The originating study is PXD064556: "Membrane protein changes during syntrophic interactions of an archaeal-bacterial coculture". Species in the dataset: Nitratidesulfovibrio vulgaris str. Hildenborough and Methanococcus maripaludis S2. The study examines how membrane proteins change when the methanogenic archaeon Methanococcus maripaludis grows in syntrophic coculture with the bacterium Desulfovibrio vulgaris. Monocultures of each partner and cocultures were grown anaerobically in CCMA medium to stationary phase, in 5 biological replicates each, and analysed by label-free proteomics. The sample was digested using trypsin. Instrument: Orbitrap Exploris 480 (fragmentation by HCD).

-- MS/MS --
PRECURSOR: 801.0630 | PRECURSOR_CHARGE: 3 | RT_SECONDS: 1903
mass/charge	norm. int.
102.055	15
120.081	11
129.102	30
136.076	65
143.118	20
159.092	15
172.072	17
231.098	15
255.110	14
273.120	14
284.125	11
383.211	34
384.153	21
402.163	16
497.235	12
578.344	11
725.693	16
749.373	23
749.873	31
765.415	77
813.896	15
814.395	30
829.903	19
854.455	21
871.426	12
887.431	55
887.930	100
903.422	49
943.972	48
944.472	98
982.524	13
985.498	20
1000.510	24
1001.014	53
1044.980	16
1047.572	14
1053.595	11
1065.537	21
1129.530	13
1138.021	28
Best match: GNTEIIFEGEEEAKFEFGKAR, firm
Modifications: none
Elemental formula: C107H161N27O36
Mass error: +3.1 ppm
Matched intensity: 61%
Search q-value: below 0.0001
Taxon: Methanococcus maripaludis
Measured neutral mass: 2400.167 Da
Order taken from the database: G1-N2, G9-E12, A13-K14, F15-E16, F17-R21
Ion assignments: 887.930 (y15 2+ isotope); 944.472 (y16 2+ isotope); 887.431 (y15 2+); 1001.014 (y17 2+ isotope); 903.422 (b16-H2O 2+); 943.972 (y16 2+); 749.873 (y13 2+ isotope); 814.395 (y14 2+ isotope); 1000.510 (y17 2+); 749.373 (y13 2+); 384.153 (b4-H2O); 854.455 (y7); 172.072 (b2); 402.163 (b4); 813.896 (y14 2+); 102.055 (imm E); 255.110 (b3-H2O); 273.120 (b3); 497.235 (b5-H2O); 120.081 (imm F); 1053.595 (y9); 578.344 (y5)